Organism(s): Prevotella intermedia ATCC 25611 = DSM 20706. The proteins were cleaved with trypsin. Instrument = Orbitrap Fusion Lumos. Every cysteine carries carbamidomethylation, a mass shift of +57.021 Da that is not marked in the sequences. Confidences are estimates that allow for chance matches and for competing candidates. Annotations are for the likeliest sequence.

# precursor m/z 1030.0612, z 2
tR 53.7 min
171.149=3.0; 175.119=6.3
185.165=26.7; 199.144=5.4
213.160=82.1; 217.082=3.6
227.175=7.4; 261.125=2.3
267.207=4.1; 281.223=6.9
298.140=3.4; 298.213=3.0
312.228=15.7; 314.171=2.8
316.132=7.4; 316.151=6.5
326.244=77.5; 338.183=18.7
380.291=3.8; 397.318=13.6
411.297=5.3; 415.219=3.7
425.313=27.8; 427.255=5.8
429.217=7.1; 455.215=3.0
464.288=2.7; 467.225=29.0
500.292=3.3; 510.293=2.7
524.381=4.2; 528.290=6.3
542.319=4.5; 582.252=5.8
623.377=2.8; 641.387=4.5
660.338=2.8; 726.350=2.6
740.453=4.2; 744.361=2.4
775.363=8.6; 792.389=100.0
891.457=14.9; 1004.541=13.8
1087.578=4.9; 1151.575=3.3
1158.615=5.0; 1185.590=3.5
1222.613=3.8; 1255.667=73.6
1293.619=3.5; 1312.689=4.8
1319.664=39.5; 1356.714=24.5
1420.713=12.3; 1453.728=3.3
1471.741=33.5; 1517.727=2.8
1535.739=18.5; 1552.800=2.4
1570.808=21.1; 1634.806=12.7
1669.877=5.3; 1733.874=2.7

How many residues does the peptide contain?
The peptide has 18 residues.

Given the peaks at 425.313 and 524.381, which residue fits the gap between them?
A residue mass of 99.068, that of valine (V), matches the observed gap of 99.068.

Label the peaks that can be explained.
171.15 internal-VV-CO; 175.12 y1; 185.17 a2; 199.14 internal-VV; 213.16 b2; 217.08 internal-DT; 227.18 internal-LL; 261.13 internal-M(ox)L; 298.14 internal-VDT-H2O; 312.23 internal-LVV; 314.17 internal-VVD; 316.13 internal-PAM(ox); 316.15 internal-VDT; 326.24 b3; 338.18 y2; 397.32 a4; 415.22 internal-VVDT; 425.31 b4; 427.26 internal-LVVD; 429.22 internal-PAM(ox)L; 455.22 internal-PLDE; 467.23 y3; 524.38 b5; 582.25 y4; 660.34 y11^2; 740.45 b7; 775.36 y6-NH3; 792.39 y6; 891.46 y7; 1004.54 y8; 1087.58 y9-CH4SO; 1151.58 y9; 1158.62 y10-CH4SO; 1222.61 y10; 1255.67 y11-CH4SO; 1319.66 y11; 1356.71 y12-CH4SO; 1420.71 y12; 1471.74 y13-CH4SO; 1517.73 y13-H2O; 1535.74 y13; 1570.81 y14-CH4SO; 1634.81 y14; 1669.88 y15-CH4SO; 1733.87 y15

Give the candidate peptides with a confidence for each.
VLLVVDTPAM(ox)LVPLDEYR (99%)

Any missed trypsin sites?
None present.

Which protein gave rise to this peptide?
DUF3822 domain-containing protein (CTM53_07410, A0A2D3NFZ9), residues 71 to 88; number of other genes with the same peptide: 1.